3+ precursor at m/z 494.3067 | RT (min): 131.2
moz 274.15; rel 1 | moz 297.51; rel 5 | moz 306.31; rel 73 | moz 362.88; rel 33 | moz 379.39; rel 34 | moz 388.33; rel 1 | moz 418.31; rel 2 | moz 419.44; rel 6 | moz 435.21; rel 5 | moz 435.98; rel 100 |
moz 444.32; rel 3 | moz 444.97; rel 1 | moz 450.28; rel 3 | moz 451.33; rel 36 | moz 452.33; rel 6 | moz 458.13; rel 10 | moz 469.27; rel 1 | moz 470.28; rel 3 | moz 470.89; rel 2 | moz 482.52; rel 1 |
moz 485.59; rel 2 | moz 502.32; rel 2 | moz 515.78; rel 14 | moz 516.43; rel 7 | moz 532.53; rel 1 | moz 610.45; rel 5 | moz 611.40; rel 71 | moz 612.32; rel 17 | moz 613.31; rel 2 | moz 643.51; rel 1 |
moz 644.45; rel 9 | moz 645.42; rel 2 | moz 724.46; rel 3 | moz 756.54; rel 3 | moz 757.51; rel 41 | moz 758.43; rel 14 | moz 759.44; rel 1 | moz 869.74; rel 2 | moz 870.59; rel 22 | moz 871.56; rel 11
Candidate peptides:
- (+304.21)-LPELLC(+57.02)K(+304.21) [0.99]
PTMs: a TMTpro tag on the N-terminus, carbamidomethylation on C6 and a TMTpro tag on K7 | Elemental formula: C55[13C]14H119N11[15N]4O17S | Precursor mass error: +0.2 ppm | From protein: Acetyl-CoA carboxylase 2 (ACACB, O00763) | Location: 360-366 | Taxon: Homo sapiens | Measured neutral mass: 1479.898 Da | Order not shown by the fragments: P2-E3
Explained peaks: [(306.31, "y(2)++"), (362.88, "y(3)++"), (379.39, "b(4)++"), (418.31, "b(1)+"), (419.44, "y(4)++"), (435.98, "b(5)++"), (451.33, "y(1)+"), (452.33, "y(1)+ iso1"), (515.78, "b(6)++"), (611.40, "y(2)+"), (612.32, "y(2)+ iso1"), (644.45, "b(3)+"), (645.42, "b(3)+ iso1"), (724.46, "y(3)+"), (757.51, "b(4)+"), (758.43, "b(4)+ iso1"), (870.59, "b(5)+"), (871.56, "b(5)+ iso1")]

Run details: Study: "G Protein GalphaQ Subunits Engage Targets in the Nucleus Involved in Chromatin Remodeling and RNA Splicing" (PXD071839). The specimen is from Homo sapiens. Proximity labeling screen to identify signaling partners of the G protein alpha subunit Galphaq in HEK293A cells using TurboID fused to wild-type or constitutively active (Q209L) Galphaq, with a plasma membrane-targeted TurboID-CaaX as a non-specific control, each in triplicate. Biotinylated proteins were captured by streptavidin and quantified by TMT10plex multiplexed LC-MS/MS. Digestion: trypsin. These are CID spectra acquired on Orbitrap Fusion. MS2 resolution: low (0.5 m/z tolerance).